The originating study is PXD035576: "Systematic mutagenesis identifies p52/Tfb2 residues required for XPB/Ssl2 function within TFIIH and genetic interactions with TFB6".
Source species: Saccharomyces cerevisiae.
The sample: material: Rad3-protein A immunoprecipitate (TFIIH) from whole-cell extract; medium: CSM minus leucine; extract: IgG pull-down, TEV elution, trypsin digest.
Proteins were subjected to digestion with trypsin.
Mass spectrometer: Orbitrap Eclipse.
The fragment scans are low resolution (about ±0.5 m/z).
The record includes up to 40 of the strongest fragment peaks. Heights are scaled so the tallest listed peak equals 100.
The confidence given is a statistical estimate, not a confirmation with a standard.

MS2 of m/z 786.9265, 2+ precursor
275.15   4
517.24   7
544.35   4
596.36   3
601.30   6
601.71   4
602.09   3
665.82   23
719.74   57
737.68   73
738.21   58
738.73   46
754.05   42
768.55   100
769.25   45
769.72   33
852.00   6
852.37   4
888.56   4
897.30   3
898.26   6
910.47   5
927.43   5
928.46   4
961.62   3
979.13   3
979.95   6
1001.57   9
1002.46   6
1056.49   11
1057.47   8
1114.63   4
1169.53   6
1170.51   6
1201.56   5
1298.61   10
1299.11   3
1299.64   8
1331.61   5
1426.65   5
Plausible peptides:
1) LEESLNKLELEQK, 90%
Mods: none
Calculated mass: 1571.8407 Da
Cleavages seen: 9 of 12
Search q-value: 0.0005
From protein: Autophagy-related protein 19 (ATG19, P35193)
Organism: Saccharomyces cerevisiae
Observed mass: 1571.838 Da
Stretches of unproven order: L1-E2, N6-L8
Peak annotations:
y_11 2+: 665.82
b_9: 1056.49
b_11: 1298.61
y_8: 1001.57
b_9 13C: 1057.47
y_4: 517.24
y_8 13C: 1002.46
b_10: 1169.53
b_10 13C: 1170.51
y_10 2+: 601.30
y_10: 1201.56
b_8-NH3: 910.47
b_8: 927.43
b_12: 1426.65
y_9: 1114.63
y_2: 275.15
a_5: 544.35
b_8 13C: 928.46